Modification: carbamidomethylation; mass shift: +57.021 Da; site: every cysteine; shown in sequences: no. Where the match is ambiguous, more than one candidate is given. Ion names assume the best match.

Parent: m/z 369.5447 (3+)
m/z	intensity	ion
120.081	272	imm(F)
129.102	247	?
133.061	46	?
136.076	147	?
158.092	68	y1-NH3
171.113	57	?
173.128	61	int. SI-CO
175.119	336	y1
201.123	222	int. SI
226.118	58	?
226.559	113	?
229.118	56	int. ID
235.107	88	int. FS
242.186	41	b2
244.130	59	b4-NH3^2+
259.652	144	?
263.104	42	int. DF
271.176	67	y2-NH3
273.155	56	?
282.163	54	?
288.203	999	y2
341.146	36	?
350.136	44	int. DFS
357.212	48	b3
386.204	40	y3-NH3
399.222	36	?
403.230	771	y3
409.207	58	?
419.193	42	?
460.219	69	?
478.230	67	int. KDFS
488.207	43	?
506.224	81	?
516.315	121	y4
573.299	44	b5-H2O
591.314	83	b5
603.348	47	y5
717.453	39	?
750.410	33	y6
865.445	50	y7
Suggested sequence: LKDFSIDLR [firm, 98%]
Calculated mass: 1105.6132 Da
Precursor error: -0.8 ppm
Backbone bonds with an ion: 7 of 8
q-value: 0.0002
Species: Fervidobacterium changbaicum

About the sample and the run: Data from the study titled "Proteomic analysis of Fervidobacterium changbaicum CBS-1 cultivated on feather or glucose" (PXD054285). Sampled organism(s): Fervidobacterium changbaicum. Experimental condition: strain: CBS-1; genome: CP026721. The digestion used trypsin. The mass spectrometer was Orbitrap Exploris 480.